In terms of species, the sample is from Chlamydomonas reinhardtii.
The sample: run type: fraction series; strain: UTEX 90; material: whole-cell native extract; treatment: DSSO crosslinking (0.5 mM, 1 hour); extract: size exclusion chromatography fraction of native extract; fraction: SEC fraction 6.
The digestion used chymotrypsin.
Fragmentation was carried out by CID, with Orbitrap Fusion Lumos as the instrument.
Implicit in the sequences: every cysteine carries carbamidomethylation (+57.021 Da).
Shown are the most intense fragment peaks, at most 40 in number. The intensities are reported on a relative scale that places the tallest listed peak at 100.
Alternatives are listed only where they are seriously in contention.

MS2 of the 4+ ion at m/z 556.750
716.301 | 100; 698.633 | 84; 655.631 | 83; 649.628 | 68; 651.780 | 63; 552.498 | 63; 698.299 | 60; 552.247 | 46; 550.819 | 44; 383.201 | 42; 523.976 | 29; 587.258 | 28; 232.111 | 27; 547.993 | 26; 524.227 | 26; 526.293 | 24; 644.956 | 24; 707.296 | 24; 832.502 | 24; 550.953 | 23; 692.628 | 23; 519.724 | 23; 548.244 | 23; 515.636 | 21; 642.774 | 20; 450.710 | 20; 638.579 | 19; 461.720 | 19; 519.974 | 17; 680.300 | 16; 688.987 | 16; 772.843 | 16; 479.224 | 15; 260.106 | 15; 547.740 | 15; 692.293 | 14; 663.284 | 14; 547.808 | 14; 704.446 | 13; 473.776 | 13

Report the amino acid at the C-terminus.
L/I = leucine or isoleucine.

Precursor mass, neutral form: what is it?
2222.971 Da = 4 × (m/z − 1.00728).

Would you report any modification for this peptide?
Modifications to report: none.

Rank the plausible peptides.
CVEKYLEETGDHRWECL
ID confidence: 99%

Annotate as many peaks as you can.
450.71 y6++, 587.26 y9++, 651.78 y10++, 716.30 y11++, 772.84 y12++, 655.63 y15+++, 260.11 b2, 680.30 b5, 461.72 b7++, 644.96 b15+++, 698.30 b16+++, 642.77 y10-H2O++, 707.30 y11-H2O++, 663.28 b5-NH3, 232.11 a2, 552.25 p-H2O++++, 552.50 p-NH3++++, 698.63 b16+++ isotope

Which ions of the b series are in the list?
b2, b5, b7, b15 and b16.